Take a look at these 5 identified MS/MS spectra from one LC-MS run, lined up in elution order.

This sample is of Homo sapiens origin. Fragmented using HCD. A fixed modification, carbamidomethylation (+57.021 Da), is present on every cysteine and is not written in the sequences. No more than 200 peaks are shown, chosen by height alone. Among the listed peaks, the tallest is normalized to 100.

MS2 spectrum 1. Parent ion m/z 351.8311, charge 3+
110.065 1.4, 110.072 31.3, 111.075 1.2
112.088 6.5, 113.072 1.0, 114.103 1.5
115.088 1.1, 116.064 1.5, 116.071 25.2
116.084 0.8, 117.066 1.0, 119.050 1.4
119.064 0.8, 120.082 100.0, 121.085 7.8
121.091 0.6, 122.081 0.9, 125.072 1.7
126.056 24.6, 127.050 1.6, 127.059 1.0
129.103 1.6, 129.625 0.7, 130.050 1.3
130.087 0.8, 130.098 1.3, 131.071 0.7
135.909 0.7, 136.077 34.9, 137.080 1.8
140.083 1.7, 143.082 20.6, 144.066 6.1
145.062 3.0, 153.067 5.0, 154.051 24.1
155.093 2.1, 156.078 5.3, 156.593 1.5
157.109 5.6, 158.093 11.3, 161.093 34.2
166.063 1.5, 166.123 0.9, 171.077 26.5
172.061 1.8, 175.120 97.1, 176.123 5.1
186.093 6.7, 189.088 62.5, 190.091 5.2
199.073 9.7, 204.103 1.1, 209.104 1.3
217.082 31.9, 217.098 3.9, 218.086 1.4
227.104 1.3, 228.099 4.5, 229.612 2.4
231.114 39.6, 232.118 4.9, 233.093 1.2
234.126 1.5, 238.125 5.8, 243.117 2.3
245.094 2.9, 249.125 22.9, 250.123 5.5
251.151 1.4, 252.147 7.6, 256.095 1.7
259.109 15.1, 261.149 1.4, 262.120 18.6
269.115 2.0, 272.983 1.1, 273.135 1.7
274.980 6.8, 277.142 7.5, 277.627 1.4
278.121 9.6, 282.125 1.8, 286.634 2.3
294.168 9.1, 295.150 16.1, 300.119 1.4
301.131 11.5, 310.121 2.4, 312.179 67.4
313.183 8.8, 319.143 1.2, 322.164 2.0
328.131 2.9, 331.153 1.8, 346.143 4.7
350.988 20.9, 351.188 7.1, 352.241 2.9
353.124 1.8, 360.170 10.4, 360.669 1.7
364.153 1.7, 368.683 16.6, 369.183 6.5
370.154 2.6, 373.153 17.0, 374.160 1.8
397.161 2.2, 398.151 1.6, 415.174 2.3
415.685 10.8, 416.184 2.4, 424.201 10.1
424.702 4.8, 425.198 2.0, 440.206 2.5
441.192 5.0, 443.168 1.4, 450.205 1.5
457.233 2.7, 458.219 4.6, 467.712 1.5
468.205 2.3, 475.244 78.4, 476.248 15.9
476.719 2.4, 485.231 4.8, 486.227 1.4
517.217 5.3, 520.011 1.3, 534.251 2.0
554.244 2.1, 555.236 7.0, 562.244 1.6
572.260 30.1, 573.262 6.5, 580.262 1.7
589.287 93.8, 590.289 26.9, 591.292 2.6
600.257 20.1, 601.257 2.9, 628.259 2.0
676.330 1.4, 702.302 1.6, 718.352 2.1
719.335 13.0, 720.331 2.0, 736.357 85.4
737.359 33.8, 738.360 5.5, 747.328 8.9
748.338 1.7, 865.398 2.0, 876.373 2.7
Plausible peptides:
1) TSEFNYHR | 99%
Ions assigned: 120.082 = F immonium, 175.120 = y1, 589.287 = y4, 736.357 = y5, 475.244 = y3, 312.179 = y2, 189.088 = b2, 136.077 = Y immonium, 161.093 = a2, 737.359 = y5 M+1, 217.082 = int. SE, 110.072 = H immonium, 572.260 = y4-17, 590.289 = y4 M+1, 171.077 = b2-18, 262.120 = int. FN, 368.683 = y5^2, 295.150 = y4^2, 476.248 = y3 M+1, 719.335 = y5-17, 301.131 = int. YH, 158.093 = y1-17, 360.170 = y5-17^2, 424.201 = y6-18^2, 199.073 = int. SE-18, 294.168 = y2-18, 313.183 = y2 M+1, 121.085 = F immonium M+1, 369.183 = y5^2 M+1, 112.088 = R-17 immonium, 573.262 = y4-17 M+1, 238.125 = y3^2, 157.109 = y1-18, 738.360 = y5 M+2, 190.091 = b2 M+1, 176.123 = y1 M+1, 424.702 = y6-18^2 M+1, 346.143 = int. SEF-18, 458.219 = y3-17, 457.233 = y3-18, 591.292 = y4 M+2, 476.719 = y7^2, 229.612 = y3-17^2, 415.174 = int. NYH, 286.634 = y4-17^2, 468.205 = y7-17^2, 865.398 = y6, 137.080 = Y immonium M+1, 273.135 = int. YH-28, 364.153 = int. SEF, 360.669 = y5-17^2 M+1, 562.244 = int. FNYH, 156.593 = y2^2, 234.126 = int. FN-28, 467.712 = y7-18^2, 300.119 = b3-18, 218.086 = int. SE M+1, 111.075 = H immonium M+1

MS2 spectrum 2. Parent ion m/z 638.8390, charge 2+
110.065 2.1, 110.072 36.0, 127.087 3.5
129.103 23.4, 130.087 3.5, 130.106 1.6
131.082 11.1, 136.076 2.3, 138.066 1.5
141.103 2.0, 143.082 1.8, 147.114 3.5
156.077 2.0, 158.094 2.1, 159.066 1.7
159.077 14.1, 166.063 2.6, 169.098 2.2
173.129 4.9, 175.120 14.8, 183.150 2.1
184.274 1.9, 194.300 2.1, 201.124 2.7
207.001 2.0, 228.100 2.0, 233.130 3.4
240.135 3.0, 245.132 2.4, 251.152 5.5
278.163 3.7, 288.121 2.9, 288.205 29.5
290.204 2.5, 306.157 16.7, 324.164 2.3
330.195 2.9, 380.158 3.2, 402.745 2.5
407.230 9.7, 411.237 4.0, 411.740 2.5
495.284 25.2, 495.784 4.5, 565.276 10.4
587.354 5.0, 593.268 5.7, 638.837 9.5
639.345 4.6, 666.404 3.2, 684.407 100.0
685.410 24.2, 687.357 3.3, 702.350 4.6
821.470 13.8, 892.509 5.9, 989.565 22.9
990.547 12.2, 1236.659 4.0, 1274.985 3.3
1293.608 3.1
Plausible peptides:
1) SAEPAHPLGELR | 99%
Ions assigned: 684.407 = y6, 110.072 = H immonium, 288.205 = y2, 495.284 = y9^2, 685.410 = y6 M+1, 989.565 = y9, 306.157 = int. PAH, 175.120 = y1, 159.077 = b2, 821.470 = y7, 131.082 = a2, 565.276 = a6, 638.837 = precursor^2, 892.509 = y8, 593.268 = b6, 587.354 = y5, 495.784 = y9^2 M+1, 411.237 = y7^2, 666.404 = y6-18, 288.121 = b3, 411.740 = y7^2 M+1, 169.098 = int. PA, 158.094 = y1-17, 141.103 = int. PA-28

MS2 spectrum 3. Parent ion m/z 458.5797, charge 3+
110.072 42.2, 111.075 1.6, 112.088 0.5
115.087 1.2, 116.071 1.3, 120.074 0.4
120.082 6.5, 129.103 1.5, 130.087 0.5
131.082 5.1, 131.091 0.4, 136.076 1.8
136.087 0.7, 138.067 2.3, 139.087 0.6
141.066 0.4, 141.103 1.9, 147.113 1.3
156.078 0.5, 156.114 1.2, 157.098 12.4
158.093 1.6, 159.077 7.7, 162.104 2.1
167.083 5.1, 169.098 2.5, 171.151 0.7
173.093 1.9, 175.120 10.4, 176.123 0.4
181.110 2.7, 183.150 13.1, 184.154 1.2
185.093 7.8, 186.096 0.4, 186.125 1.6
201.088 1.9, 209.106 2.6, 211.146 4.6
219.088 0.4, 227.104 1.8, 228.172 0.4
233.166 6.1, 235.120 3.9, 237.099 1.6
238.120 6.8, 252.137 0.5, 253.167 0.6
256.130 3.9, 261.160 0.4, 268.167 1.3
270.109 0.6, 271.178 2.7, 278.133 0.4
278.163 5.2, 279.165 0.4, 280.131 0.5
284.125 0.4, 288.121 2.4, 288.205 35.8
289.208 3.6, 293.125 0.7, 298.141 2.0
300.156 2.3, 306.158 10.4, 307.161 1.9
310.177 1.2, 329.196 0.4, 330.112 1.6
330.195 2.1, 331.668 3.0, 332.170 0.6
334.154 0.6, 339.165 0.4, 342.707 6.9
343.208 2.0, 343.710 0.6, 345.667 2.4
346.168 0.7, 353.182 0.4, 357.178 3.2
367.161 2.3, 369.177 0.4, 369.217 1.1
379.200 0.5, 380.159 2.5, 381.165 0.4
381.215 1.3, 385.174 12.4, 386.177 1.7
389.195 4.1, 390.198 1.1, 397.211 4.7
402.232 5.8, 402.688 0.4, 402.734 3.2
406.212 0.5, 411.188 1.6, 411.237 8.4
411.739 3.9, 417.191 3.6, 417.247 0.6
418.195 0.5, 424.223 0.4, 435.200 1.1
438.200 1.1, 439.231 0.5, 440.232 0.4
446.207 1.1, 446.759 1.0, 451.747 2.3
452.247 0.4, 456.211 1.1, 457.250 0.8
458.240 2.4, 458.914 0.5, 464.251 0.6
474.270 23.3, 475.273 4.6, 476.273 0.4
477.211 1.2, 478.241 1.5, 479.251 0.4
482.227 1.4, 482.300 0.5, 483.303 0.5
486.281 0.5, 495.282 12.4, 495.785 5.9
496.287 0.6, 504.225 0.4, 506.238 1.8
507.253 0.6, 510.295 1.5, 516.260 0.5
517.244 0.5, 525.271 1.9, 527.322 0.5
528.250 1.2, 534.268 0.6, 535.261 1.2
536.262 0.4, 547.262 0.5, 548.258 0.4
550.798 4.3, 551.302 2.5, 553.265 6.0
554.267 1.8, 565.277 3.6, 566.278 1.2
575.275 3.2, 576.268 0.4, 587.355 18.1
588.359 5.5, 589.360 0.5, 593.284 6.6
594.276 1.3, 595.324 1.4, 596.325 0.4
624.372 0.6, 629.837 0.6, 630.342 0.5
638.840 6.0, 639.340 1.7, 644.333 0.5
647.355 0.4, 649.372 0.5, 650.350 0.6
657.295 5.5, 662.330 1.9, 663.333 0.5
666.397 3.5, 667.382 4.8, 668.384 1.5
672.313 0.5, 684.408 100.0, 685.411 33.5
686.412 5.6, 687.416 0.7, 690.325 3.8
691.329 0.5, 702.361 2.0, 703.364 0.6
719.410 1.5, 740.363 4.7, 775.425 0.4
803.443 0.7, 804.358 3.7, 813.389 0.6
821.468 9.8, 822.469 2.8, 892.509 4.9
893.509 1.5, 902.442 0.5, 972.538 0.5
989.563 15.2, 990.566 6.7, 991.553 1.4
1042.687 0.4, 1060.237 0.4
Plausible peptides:
1) PSAEPAHPLGELR | 99%
Ions assigned: 684.408 = y6, 110.072 = H immonium, 288.205 = y2, 685.411 = y6 M+1, 474.270 = y4, 587.355 = y5, 989.563 = y9, 183.150 = int. PL-28, 157.098 = a2, 495.282 = y9^2, 385.174 = b4, 306.158 = int. PAH, 175.120 = y1, 821.468 = y7, 411.237 = y7^2, 185.093 = b2, 159.077 = int. SA, 342.707 = y6^2, 238.120 = b3-18, 990.566 = y9 M+1, 638.840 = y12^2, 553.265 = b6, 495.785 = y9^2 M+1, 402.232 = y7-18^2, 686.412 = y6 M+2, 588.359 = y5 M+1, 167.083 = b2-18, 131.082 = int. SA-28, 892.509 = y8, 667.382 = y6-17, 397.211 = int. PLGE, 475.273 = y4 M+1, 211.146 = int. PL, 550.798 = y10-18^2, 256.130 = b3, 235.120 = int. HP, 411.739 = y7^2 M+1, 690.325 = b7, 289.208 = y2 M+1, 666.397 = y6-18, 402.734 = y7-18^2 M+1, 357.178 = a4, 822.469 = y7 M+1, 271.178 = y2-17, 181.110 = int. AH-28, 209.106 = int. AH, 551.302 = y10-18^2 M+1, 169.098 = int. PA, 345.667 = b7^2, 288.121 = int. SAE, 367.161 = b4-18, 300.156 = int. LGE, 298.141 = int. AEP, 343.208 = y6^2 M+1, 662.330 = a7, 201.088 = int. AE, 307.161 = int. PAH M+1, 173.093 = int. AE-28, 525.271 = a6, 141.103 = int. PA-28, 227.104 = int. EP, 554.267 = b6 M+1, 386.177 = b4 M+1, 639.340 = y12^2 M+1, 158.093 = y1-17, 111.075 = H immonium M+1, 510.295 = int. PLGEL, 893.509 = y8 M+1, 668.384 = y6-17 M+1, 482.227 = b5, 595.324 = y11^2, 268.167 = int. PLG, 184.154 = int. PL-28 M+1, 435.200 = int. EPAH, 446.759 = y8^2, 687.416 = y6 M+3, 346.168 = b7^2 M+1, 343.710 = y6^2 M+2, 417.247 = y3, 270.109 = int. SAE-18, 629.837 = y12-18^2, 496.287 = y9^2 M+2, 630.342 = y12-18^2 M+1, 112.088 = R-17 immonium, 589.360 = y5 M+2, 691.329 = b7 M+1, 663.333 = a7 M+1, 486.281 = y9-18^2, 972.538 = y9-17, 672.313 = b7-18, 280.131 = int. AEP-18, 476.273 = y4 M+2, 141.066 = int. SA-18, 369.177 = int. AEPA, 186.096 = b2 M+1, 176.123 = y1 M+1

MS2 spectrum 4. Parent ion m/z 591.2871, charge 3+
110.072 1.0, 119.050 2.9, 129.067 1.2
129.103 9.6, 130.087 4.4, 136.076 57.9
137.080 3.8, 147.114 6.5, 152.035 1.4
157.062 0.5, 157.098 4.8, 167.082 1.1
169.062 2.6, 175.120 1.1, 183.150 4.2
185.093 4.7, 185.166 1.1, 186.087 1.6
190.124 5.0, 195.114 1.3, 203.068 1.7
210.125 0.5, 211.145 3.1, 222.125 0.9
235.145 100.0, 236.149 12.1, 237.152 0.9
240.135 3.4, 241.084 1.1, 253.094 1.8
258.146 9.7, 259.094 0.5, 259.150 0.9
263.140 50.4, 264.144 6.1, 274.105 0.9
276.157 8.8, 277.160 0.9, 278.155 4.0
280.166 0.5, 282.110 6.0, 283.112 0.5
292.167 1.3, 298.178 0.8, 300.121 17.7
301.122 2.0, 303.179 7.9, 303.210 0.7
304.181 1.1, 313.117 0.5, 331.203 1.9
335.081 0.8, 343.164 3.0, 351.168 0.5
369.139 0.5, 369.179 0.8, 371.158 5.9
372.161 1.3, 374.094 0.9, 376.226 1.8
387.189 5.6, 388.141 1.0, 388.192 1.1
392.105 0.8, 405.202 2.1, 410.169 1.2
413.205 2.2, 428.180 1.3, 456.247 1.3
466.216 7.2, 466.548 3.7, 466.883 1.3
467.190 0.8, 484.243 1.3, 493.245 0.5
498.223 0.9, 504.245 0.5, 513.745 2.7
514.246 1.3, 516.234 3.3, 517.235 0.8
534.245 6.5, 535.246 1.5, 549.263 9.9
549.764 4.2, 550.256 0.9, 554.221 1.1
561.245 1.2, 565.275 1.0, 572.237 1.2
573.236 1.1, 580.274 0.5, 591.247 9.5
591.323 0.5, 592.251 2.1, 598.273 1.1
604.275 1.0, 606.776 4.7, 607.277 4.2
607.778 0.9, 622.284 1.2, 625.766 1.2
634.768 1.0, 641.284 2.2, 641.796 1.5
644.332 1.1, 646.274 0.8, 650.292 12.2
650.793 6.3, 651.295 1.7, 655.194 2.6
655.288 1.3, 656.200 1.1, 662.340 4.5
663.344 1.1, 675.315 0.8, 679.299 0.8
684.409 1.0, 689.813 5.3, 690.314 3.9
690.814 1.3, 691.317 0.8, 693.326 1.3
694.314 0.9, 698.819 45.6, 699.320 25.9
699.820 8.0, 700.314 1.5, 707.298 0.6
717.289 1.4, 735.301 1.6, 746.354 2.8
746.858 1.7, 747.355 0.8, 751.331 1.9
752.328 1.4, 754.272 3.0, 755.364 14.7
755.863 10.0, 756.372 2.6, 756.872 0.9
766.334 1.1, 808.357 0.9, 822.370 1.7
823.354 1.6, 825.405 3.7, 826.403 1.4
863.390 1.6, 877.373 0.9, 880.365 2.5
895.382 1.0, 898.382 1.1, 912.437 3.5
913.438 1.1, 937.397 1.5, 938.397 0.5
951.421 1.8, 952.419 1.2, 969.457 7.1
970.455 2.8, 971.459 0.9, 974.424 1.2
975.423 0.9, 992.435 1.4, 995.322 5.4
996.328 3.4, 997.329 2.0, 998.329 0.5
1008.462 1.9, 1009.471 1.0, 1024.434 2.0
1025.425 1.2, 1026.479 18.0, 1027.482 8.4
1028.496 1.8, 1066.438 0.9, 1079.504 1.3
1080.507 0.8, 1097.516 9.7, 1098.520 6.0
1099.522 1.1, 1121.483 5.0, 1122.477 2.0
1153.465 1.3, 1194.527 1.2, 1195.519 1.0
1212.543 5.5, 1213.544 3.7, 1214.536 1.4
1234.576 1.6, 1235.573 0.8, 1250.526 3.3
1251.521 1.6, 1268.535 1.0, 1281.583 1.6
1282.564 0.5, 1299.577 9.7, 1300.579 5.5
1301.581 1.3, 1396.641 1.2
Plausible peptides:
1) YVLPSDAGGSYKEEEK | 99%
Ions assigned: 235.145 = a2, 136.076 = Y immonium, 263.140 = b2, 698.819 = y13^2, 699.320 = y13^2 M+1, 1026.479 = y9, 300.121 = int. PSD, 755.364 = y14^2, 650.292 = y12^2, 236.149 = a2 M+1, 755.863 = y14^2 M+1, 549.263 = y10^2, 1097.516 = y10, 258.146 = y2-18, 1299.577 = y12, 129.103 = y1-18, 276.157 = y2, 1027.482 = y9 M+1, 699.820 = y13^2 M+2, 466.216 = y13^3, 969.457 = y8, 147.114 = y1, 534.245 = y4, 650.793 = y12^2 M+1, 264.144 = b2 M+1, 282.110 = int. PSD-18, 1098.520 = y10 M+1, 371.158 = int. PSDA, 387.189 = y3-18, 1212.543 = y11, 1300.579 = y12 M+1, 689.813 = y13-18^2, 157.098 = int. PS-28, 606.776 = y11^2, 185.093 = int. PS, 662.340 = y5, 130.087 = y1-17, 607.277 = y11^2 M+1, 183.150 = int. LP-28, 549.764 = y10^2 M+1, 690.314 = y13-18^2 M+1, 137.080 = Y immonium M+1, 825.405 = y6, 1213.544 = y11 M+1, 466.548 = y13^3 M+1, 912.437 = y7, 516.234 = y4-18, 211.145 = int. LP, 970.455 = y8 M+1, 746.354 = y14-18^2, 513.745 = y9^2, 756.372 = y14^2 M+2, 641.284 = y12-18^2, 413.205 = y6^2, 405.202 = y3, 301.122 = int. PSD M+1, 1008.462 = y9-18, 376.226 = b3, 651.295 = y12^2 M+2, 203.068 = int. SD, 746.858 = y14-18^2 M+1, 186.087 = int. AGG, 535.246 = y4 M+1, 826.403 = y6 M+1, 292.167 = int. YK, 690.814 = y13-18^2 M+2, 1079.504 = y10-18, 466.883 = y13^3 M+2, 1301.581 = y12 M+2, 428.180 = int. PSDAG, 514.246 = y9^2 M+1, 372.161 = int. PSDA M+1, 1194.527 = y11-18, 1396.641 = y13, 129.067 = int. AG, 644.332 = y5-18, 1099.522 = y10 M+2, 913.438 = y7 M+1, 663.344 = y5 M+1, 167.082 = int. PS-18, 241.084 = int. EE-18, 388.192 = y3-18 M+1, 1009.471 = y9-18 M+1, 259.150 = y2-18 M+1, 607.778 = y11^2 M+2, 756.872 = y14^2 M+3, 550.256 = int. YKEE, 971.459 = y8 M+2, 274.105 = int. SDA, 277.160 = y2 M+1, 237.152 = a2 M+2, 747.355 = y14-18^2 M+2, 691.317 = y13-18^2 M+3, 517.235 = y4-18 M+1, 298.178 = int. LPS, 1080.507 = y10-18 M+1, 259.094 = int. EE, 280.166 = int. LPS-18, 283.112 = int. PSD-18 M+1

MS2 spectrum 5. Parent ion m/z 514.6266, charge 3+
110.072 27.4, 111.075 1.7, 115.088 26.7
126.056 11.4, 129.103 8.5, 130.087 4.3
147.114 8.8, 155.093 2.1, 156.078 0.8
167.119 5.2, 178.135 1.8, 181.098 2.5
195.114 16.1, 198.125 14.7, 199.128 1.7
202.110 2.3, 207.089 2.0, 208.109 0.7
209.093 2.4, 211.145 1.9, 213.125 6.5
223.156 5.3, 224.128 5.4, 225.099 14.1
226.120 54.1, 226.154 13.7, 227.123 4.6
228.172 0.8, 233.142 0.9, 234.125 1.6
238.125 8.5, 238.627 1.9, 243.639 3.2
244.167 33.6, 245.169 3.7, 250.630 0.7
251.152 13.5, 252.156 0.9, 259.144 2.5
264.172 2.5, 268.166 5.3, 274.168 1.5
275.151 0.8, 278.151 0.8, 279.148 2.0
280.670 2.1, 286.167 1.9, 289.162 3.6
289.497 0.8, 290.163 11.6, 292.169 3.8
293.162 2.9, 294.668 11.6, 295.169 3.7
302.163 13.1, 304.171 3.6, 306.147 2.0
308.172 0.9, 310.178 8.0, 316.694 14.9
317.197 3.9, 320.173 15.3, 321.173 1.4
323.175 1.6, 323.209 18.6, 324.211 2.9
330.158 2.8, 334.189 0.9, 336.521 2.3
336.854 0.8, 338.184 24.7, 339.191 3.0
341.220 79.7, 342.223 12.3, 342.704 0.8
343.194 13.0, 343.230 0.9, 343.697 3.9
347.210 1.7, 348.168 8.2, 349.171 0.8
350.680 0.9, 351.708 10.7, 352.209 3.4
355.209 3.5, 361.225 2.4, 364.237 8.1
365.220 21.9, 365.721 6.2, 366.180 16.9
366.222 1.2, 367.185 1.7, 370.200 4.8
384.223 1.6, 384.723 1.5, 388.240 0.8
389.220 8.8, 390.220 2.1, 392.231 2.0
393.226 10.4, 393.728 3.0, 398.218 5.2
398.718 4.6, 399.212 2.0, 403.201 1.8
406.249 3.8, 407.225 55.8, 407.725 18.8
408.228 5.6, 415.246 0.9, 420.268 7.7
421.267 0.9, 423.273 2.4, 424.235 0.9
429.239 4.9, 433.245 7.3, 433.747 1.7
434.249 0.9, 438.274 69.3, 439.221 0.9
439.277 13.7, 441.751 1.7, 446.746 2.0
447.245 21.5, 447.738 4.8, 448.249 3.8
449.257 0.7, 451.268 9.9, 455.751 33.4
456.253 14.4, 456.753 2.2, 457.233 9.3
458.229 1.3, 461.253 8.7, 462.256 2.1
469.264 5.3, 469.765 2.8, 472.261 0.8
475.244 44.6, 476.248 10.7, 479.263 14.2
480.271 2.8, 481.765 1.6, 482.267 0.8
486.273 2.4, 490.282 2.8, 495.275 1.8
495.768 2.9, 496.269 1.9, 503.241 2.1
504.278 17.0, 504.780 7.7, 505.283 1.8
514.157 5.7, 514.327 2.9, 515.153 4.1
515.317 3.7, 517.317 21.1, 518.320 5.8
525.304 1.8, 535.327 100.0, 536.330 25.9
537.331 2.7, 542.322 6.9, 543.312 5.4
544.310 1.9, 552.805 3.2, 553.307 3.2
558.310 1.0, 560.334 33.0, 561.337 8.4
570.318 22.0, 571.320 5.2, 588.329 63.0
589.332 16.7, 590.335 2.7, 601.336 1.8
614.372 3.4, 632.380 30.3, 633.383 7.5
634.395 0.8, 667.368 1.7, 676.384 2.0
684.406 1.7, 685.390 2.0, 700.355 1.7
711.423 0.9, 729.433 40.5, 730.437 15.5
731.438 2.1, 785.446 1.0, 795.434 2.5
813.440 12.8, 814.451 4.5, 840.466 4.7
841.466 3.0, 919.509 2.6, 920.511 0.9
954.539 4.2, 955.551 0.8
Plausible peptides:
1) HSLHLPQPPPPPPK | 99%
Ions assigned: 535.327 = y5, 341.220 = y3, 438.274 = y4, 588.329 = b5, 407.225 = b7^2, 226.120 = int. PQ, 475.244 = b4, 729.433 = y7, 244.167 = y2, 455.751 = b8^2, 560.334 = a5, 632.380 = y6, 110.072 = H immonium, 536.330 = y5 M+1, 338.184 = b3, 570.318 = b5-18, 365.220 = y7^2, 447.245 = a4, 407.725 = b7^2 M+1, 323.209 = y3-18, 504.278 = b9^2, 589.332 = b5 M+1, 195.114 = int. PP, 730.437 = y7 M+1, 320.173 = b3-18, 316.694 = y6^2, 198.125 = int. PQ-28, 456.253 = b8^2 M+1, 225.099 = b2, 226.154 = y2-18, 439.277 = y4 M+1, 251.152 = int. LH, 343.194 = b6^2, 813.440 = b7, 342.223 = y3 M+1, 294.668 = b5^2, 476.248 = b4 M+1, 451.268 = int. SLHL, 457.233 = b4-18, 389.220 = int. PPPP, 147.114 = y1, 129.103 = y1-18, 238.125 = b4^2, 561.337 = a5 M+1, 364.237 = int. LHL, 504.780 = b9^2 M+1, 633.383 = y6 M+1, 365.721 = y7^2 M+1, 408.228 = b7^2 M+2, 268.166 = y5^2, 469.264 = y9-17^2, 223.156 = int. LH-28, 571.320 = b5-18 M+1, 167.119 = int. PP-28, 398.218 = b7-18^2, 840.466 = y8-17, 227.123 = int. PQ M+1, 398.718 = b7-18^2 M+1, 130.087 = y1-17, 954.539 = y9, 343.697 = b6^2 M+1, 317.197 = y6^2 M+1, 292.169 = int. PPP, 448.249 = a4 M+1, 295.169 = b5^2 M+1, 245.169 = y2 M+1, 553.307 = b10^2 M+1, 552.805 = b10^2, 841.466 = y8-17 M+1, 324.211 = y3-18 M+1, 495.768 = b9-17^2, 469.765 = y9-17^2 M+1, 590.335 = b5 M+2, 537.331 = y5 M+2, 795.434 = b7-18, 486.273 = int. PPPPP, 456.753 = b8^2 M+2, 731.438 = y7 M+2, 390.220 = int. PPPP M+1, 446.746 = b8-18^2, 207.089 = b2-18, 496.269 = b9-17^2 M+1, 238.627 = b4^2 M+1, 211.145 = int. LP, 495.275 = b9-18^2, 601.336 = b11^2, 505.283 = b9^2 M+2, 111.075 = H immonium M+1, 667.368 = b6-18, 199.128 = int. PQ-28 M+1, 323.175 = int. PQP, 321.173 = b3-18 M+1, 366.222 = y7^2 M+2, 785.446 = a7, 334.189 = b6-18^2, 343.230 = y3 M+2, 252.156 = int. LH M+1